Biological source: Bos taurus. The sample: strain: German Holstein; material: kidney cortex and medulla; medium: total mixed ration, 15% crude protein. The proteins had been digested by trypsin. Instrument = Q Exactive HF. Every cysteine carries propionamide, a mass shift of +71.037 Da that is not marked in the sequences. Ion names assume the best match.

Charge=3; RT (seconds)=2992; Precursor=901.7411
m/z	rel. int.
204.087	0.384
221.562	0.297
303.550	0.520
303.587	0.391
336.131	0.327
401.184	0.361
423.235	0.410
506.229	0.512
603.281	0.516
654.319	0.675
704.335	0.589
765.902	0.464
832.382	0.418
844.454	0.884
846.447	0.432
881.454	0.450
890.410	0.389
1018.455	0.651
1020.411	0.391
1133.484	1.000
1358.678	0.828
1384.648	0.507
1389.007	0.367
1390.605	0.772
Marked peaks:
603.281 → y5
704.335 → y6 +T
832.382 → y7 +Q
1018.455 → y9 +AD
1133.484 → y10 +D
1390.605 → y12 +AW
401.184 → b3 +ERD
654.319 → b6 +PGV
881.454 → b8 +QV
1384.648 → b13
Suggested sequence: ERDPGVQVGM(ox)VEAWDADQTEANNR (confidence 90%)
Formula: C110H171N35O43S
Precursor error: +0.9 ppm
Protein's organism: Bos taurus
Precursor neutral mass: 2702.201 Da